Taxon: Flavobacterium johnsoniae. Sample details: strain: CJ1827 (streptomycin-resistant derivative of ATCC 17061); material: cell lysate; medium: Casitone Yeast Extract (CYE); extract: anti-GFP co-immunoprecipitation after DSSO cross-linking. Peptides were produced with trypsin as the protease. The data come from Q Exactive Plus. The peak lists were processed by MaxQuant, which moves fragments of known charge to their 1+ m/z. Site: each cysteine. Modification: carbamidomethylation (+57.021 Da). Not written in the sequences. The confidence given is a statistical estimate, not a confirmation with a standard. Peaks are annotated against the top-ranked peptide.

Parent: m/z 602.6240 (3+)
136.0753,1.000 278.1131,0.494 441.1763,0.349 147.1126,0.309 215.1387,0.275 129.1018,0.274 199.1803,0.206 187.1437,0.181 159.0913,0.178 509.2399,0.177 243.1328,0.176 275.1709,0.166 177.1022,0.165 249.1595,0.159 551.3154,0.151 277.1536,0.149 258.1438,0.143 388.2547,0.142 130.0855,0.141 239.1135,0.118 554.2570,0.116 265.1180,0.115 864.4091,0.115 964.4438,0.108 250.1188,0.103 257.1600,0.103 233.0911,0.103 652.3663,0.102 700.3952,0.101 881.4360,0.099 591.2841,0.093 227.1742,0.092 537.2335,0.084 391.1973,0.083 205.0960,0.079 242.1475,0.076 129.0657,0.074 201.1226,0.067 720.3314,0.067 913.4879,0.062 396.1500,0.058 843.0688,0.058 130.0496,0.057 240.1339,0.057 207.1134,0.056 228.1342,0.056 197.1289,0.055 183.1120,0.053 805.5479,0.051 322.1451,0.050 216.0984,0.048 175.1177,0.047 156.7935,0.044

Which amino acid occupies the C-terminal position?
It is lysine (K).

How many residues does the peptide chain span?
A total of 14 residues.

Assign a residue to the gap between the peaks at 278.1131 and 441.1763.
Peak-to-peak difference 163.0632; matches tyrosine (Y), residue mass 163.0633.

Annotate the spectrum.
147.11: y1 +K | 275.17: y2 +Q | 388.25: y3 +I | 551.32: y4 +Y | 652.37: y5 +T | 881.44: y7 +DN | 278.11: b2 +YN | 441.18: b3 +Y | 554.26: b4 +L | 129.10: y1-H2O | 130.09: y1-NH3 | 257.16: y2-H2O | 258.14: y2-NH3 | 864.41: y7-NH3 | 537.23: b4-NH3 | 250.12: a2 | 199.18: int(LI-CO) | 215.14: int(IE-CO) | 216.10: int(NT) | 227.17: int(LI) | 242.15: int(IQ) | 243.13: int(IE) | 249.16: int(YL-CO) | 265.12: int(TY) | 277.15: int(YL) | 391.20: int(NYL) | 136.08: Imm-Y

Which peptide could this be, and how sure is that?
YNYLIEEDNTYIQK
Confidence: secure, 99%

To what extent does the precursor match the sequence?
The computed m/z is 602.6246; the error is therefore -1.0 ppm.

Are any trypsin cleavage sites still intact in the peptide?
Count: 0.